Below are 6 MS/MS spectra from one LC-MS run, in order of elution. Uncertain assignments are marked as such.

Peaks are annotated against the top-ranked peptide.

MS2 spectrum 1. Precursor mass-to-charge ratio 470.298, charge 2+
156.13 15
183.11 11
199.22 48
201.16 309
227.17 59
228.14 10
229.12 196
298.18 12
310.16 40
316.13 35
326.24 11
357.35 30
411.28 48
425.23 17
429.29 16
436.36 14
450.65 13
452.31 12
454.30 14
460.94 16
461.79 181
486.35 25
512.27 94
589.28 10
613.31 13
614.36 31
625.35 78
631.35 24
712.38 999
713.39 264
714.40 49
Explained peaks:
- y4, 486.35
- y5, 614.36
- y6, 713.39
- y6++, 357.35
- b2, 227.17
- b4, 454.30
- a2, 199.22
- y6 isotope, 714.40
Leading candidate: LIVQPELK
How sure: 0.60
Also possible: -
Measured neutral mass: 938.581 Da

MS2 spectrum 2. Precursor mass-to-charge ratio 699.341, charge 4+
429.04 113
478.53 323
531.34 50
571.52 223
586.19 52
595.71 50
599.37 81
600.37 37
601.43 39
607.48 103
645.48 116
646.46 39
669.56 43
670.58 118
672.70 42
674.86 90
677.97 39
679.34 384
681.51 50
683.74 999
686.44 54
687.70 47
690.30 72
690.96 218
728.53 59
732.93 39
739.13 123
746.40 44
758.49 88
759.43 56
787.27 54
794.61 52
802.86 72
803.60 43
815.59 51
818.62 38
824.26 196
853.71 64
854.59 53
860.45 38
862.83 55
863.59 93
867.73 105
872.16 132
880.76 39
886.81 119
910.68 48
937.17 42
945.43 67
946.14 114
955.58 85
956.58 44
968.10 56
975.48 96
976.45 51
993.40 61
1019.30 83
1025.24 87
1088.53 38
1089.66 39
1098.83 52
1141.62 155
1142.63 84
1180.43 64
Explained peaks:
- y4, 531.34
- y5, 645.48
- y6, 758.49
- y11++, 670.58
- y12++, 739.13
- y14++, 853.71
- y15++, 910.68
- y15+++, 607.48
- y16++, 968.10
- y17++, 1025.24
- y17+++, 683.74
- y21+++, 867.73
- y22+++, 886.81
- b5, 599.37
- b6, 746.40
- b7, 860.45
- b8, 975.48
- b14++, 815.59
- b15++, 872.16
- b16++, 945.43
- b17++, 1019.30
- b5 isotope, 600.37
- y5 isotope, 646.46
- y6 isotope, 759.43
- b8 isotope, 976.45
Leading candidate: HGIQYFNN[Deamidated]NTQHSSLFM[Oxidation]LNEVKR
How sure: 0.70
Also possible: HGIQYFNNN[Deamidated]TQHSSLFM[Oxidation]LNEVKR - 0.15
The site of the modification is ambiguous.
Measured neutral mass: 2793.335 Da

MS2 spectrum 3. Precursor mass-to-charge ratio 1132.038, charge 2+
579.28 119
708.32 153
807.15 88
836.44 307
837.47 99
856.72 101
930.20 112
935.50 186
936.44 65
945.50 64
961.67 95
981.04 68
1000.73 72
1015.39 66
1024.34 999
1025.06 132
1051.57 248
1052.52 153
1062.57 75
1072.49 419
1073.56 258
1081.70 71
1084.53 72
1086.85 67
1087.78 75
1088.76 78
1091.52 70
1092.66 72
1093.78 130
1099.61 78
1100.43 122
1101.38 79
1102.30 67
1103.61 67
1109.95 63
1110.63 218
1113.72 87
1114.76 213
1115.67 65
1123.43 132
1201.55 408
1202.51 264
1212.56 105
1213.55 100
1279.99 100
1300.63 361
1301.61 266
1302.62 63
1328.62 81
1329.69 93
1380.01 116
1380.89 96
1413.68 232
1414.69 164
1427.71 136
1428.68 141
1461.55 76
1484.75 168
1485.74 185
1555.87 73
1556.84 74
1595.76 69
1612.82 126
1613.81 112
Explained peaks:
- y4, 579.28
- y5, 708.32
- y6, 836.44
- y7, 935.50
- y8, 1072.49
- y9, 1201.55
- y10, 1300.63
- y11, 1413.68
- y12, 1484.75
- y13, 1613.81
- y16++, 981.04
- y17++, 1024.34
- y18++, 1081.70
- b10, 1062.57
- b12, 1328.62
- b13, 1427.71
- b14, 1555.87
- y13-H2O, 1595.76
- b9-H2O, 945.50
- y6 isotope, 837.47
- y7 isotope, 936.44
- y8 isotope, 1073.56
- y9 isotope, 1202.51
- y10 isotope, 1301.61
- y11 isotope, 1414.69
- b13 isotope, 1428.68
- y12 isotope, 1485.74
- b14 isotope, 1556.84
Leading candidate: TNSTFVQ[Deamidated]ALVEHVKEEC[Carbamidomethyl]DR
How sure: 0.40
Also possible: TN[Deamidated]STFVQALVEHVKEEC[Carbamidomethyl]DR - 0.40
The site of the modification is ambiguous.
Measured neutral mass: 2262.061 Da

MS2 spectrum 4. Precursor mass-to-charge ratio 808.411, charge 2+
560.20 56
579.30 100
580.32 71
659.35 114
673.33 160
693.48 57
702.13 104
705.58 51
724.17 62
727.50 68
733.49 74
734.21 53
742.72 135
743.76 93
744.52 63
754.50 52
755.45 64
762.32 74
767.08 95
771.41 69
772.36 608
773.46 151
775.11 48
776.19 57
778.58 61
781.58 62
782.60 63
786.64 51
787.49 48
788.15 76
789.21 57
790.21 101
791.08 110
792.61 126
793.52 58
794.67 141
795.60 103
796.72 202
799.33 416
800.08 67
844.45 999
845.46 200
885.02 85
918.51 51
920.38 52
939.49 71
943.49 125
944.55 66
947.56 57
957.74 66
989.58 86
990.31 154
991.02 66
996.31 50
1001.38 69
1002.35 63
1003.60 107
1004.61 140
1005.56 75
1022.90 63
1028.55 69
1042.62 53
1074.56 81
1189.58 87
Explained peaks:
- y7, 844.45
- y8, 943.49
- y9, 1074.56
- y10, 1189.58
- b6, 673.33
- b7, 772.36
- parent-H2O++, 799.33
- b7 isotope, 773.46
- y7 isotope, 845.46
- y8 isotope, 944.55
Leading candidate: VIDVDMVPSEGLWR
How sure: 0.85
Also possible: -
Modifications: none | Theoretical neutral mass: 1614.8076 Da | Measured neutral mass: 1614.807 Da

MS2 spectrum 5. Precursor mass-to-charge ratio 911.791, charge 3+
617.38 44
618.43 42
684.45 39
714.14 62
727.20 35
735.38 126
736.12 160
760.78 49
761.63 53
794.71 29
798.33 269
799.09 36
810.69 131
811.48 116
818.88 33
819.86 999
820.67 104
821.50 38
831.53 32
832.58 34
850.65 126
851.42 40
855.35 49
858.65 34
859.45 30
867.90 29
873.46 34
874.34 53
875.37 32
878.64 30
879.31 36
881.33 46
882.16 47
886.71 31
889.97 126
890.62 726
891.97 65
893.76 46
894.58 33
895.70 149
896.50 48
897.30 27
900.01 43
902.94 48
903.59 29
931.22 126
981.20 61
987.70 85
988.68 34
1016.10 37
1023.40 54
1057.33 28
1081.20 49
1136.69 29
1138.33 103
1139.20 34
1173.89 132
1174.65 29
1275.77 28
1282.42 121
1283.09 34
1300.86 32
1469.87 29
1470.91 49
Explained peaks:
- y14++, 810.69
- y16++, 895.70
- y17++, 931.22
- y18++, 987.70
- y21++, 1138.33
- y22++, 1173.89
- y24++, 1282.42
- b9, 873.46
- b17-H2O++, 819.86
Leading candidate: VAGC[Carbamidomethyl]ADDALAGLVAC[Carbamidomethyl]NPNLQLLQGHR
How sure: 0.85
Also possible: -
Modifications: carbamidomethylation on C4 and carbamidomethylation on C15 | Theoretical neutral mass: 2732.3487 Da | Measured neutral mass: 2732.351 Da

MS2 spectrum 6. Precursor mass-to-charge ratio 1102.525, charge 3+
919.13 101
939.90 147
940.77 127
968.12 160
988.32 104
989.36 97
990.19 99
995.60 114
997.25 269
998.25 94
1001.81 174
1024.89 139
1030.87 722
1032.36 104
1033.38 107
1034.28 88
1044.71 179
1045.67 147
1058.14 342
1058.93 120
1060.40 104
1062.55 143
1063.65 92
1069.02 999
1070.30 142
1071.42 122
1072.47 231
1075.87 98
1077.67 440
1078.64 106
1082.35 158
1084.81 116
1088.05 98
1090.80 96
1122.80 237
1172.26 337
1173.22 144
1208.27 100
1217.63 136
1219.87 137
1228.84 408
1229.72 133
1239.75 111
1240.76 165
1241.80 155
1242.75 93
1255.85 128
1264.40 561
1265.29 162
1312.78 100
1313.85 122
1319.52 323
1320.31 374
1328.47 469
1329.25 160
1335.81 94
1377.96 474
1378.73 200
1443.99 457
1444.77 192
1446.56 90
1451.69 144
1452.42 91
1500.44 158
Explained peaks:
- y11, 1217.63
- y16++, 939.90
- y18++, 1058.14
- y20++, 1172.26
- y21++, 1228.84
- y22++, 1264.40
- y24++, 1377.96
- y27+++, 1030.87
- y28+++, 1069.02
- b10, 1062.55
- b21++, 1208.27
- b26++, 1443.99
- b27++, 1500.44
- y23++ or b12, 1328.47
- b10 isotope, 1063.65
Leading candidate: TN[Deamidated]STFVQALVEHVKEEC[Carbamidomethyl]DRLGPGMADIC[Carbamidomethyl]K
How sure: 0.35
Also possible: TNSTFVQ[Deamidated]ALVEHVKEEC[Carbamidomethyl]DRLGPGMADIC[Carbamidomethyl]K - 0.35
The site of the modification is ambiguous.
Measured neutral mass: 3304.553 Da

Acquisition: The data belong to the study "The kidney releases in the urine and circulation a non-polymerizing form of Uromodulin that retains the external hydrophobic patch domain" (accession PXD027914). Species of origin: Homo sapiens. Cleavage enzyme: trypsin. The method of fragmentation was CID. Expect fragment mass errors of up to 0.5 m/z.